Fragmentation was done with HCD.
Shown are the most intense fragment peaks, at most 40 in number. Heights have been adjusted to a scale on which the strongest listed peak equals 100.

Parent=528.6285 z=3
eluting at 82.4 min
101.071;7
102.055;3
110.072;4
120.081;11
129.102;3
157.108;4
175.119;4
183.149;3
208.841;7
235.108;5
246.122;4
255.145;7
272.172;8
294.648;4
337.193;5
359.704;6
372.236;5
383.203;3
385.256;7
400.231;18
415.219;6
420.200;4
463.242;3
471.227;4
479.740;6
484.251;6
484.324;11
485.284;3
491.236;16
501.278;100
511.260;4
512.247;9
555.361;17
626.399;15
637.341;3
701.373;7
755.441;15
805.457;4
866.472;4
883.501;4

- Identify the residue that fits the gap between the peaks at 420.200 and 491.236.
  The two peaks differ by 71.036; this matches alanine (A), residue mass 71.037.

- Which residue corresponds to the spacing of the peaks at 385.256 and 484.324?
  Taking the difference yields 99.068, in agreement with valine (V), residue mass 99.068.

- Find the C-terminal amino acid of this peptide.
  R, that is, arginine.

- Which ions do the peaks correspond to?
  175.12 y1 +R | 272.17 y2 +P | 385.26 y3 +I | 484.32 y4 +V | 555.36 y5 +A | 626.40 y6 +A | 755.44 y7 +E | 883.50 y8 +Q | 420.20 b4 | 491.24 b5 +A | 246.12 b5^2 | 294.65 b6^2 +P | 701.37 b7 +L | 415.22 b8^2 +Q | 479.74 b9^2 +E | 157.11 y1-18 | 866.47 y8-17 | 471.23 b9-17^2 | 255.15 a3 | 463.24 a5 | 101.07 Imm-Q | 102.06 Imm-E | 110.07 Imm-H

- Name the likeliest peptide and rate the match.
  - PANHAPLQEAAVIPR | 99%

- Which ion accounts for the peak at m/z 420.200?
  The ion b4 accounts for m/z 420.200: the first 4 residues (PANH), charge 1+.